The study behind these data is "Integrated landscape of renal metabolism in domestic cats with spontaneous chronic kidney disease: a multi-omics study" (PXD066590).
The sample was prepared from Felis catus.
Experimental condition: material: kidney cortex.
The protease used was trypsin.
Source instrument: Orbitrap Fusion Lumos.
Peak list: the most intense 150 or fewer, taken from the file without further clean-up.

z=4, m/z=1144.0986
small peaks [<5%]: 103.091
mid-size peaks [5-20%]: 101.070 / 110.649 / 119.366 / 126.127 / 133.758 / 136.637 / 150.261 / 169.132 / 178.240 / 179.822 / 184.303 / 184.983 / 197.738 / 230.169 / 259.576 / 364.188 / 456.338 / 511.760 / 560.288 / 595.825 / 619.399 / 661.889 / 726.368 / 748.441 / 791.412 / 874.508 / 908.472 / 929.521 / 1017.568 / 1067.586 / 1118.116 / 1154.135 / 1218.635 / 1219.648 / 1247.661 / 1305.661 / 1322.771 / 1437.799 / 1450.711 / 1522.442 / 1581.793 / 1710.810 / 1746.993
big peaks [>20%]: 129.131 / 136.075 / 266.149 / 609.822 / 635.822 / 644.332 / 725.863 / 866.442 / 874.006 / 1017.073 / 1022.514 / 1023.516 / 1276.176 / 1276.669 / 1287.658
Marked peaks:
y7	866.442
y9 +VK(+229.16)	1322.771
y9++	661.889
y10 +D	1437.799
y13 +PVL	1746.993
y13++	874.006
y16++ +GTQ	1017.073
y17++ +T	1067.586
y18++ +T	1118.116
y21++ +GMA	1247.661
y22++ +G	1276.176
b2 +(+229.16)-LL	456.338
b3 +Y	619.399
b4 +E	748.441
b5 +C(+57.02)	908.472
b6 +N	1022.514
b8 +PV	1218.635
b9 +S	1305.661
b11 +YI	1581.793
y14-NH3++	929.521
b9-H2O	1287.658
b10-H2O	1450.711
internal SYI	364.188
immonium Q	101.070
immonium Y	136.075
intact tag	230.169
reporter	126.127
reporter	129.131
y13++ M+1	874.508
y16++ M+1	1017.568
b6 M+1	1023.516
b8 M+1	1219.648
y22++ M+1	1276.669
Peptide call: (+229.16)-LLYEC(+57.02)NPVSYIIEQAGGMATTGTQPVLDVK(+229.16)PESIHQR (confidence 90%)
Monoisotopic mass: 4572.3762 Da; Explained intensity: 65%; Backbone bonds with an ion: 17 of 36; Protein: Fructose-1,6-bisphosphatase isozyme 2 (FBP2, A0ABI7WG32); Observed mass: 4572.365 Da; Residues the ladder does not order: L1-L2, P7-V8, Y10-I11, I12-A15, G17-A19, G22-Q24, P25-L27, V29-K30, P31-R37